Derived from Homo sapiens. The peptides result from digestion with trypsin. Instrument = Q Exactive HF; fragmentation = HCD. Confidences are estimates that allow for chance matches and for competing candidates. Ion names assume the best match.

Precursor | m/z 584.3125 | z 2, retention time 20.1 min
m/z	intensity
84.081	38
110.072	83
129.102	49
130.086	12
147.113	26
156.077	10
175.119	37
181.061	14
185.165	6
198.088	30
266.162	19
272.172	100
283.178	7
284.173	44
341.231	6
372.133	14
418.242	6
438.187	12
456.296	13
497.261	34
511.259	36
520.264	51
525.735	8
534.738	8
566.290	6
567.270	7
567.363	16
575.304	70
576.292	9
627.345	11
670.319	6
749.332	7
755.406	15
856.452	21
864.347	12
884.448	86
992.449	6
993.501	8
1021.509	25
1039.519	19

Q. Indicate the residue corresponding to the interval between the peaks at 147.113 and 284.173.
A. Peak-to-peak difference 137.060; matches histidine (H), residue mass 137.059.

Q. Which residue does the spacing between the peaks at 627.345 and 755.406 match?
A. The spacing comes out at 128.061. That corresponds to glutamine (Q), residue mass 128.059.

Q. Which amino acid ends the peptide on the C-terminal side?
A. Lysine, written K.

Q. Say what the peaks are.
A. 147.113 y1; 284.173 y2; 670.319 y5; 627.345 b5; 755.406 b6; 884.448 b7; 1021.509 b8; 511.259 b8++; 129.102 y1-H2O; 130.086 y1-NH3; 266.162 y2-H2O; 185.165 a2; 856.452 a7; 575.304 precursor-H2O++; 84.081 K-NH3 immonium; 110.072 H immonium

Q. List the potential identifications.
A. VLREEQEHK
ID confidence: almost certain

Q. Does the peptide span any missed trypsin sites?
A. 1: after R3.